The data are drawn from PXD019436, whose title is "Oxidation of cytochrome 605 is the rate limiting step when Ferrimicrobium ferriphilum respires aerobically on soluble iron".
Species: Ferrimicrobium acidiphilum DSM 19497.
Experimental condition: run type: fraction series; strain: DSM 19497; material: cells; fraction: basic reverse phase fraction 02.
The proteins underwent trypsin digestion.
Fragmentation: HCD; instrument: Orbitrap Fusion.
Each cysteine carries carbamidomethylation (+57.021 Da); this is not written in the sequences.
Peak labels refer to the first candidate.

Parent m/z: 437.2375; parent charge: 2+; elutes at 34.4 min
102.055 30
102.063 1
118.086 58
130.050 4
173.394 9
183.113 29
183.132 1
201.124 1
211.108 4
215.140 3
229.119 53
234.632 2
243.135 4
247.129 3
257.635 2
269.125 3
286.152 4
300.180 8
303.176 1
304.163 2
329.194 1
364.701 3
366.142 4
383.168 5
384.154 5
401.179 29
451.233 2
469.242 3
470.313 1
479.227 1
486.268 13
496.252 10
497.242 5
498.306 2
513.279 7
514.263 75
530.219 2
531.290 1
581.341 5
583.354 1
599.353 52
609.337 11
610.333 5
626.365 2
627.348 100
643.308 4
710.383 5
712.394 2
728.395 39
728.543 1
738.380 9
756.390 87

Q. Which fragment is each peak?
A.
627.348,b(5)
756.390,b(6)
514.263,b(4)
118.086,y(1)
229.119,y(2)-H2O
599.353,a(5)
728.395,a(6)
102.055,a(1)
401.179,b(3)
486.268,a(4)
609.337,b(5)-H2O
496.252,b(4)-H2O
738.380,b(6)-H2O
383.168,b(3)-H2O
497.242,b(4)-NH3
384.154,b(3)-NH3
286.152,b(2)
243.135,internal-LE
269.125,b(2)-NH3
247.129,y(2)
215.140,internal-LE-CO
257.635,b(4)^2
498.306,internal-RDLL

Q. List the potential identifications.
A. ERDLLEV, 99%

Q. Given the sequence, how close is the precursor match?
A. The expected m/z is 437.2374, making the error +0.1 ppm.

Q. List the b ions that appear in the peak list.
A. b2, b3, b4, b5 and b6.

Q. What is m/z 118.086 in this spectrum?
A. Identity of m/z 118.086: y(1) - the last residue (V), charge 1+.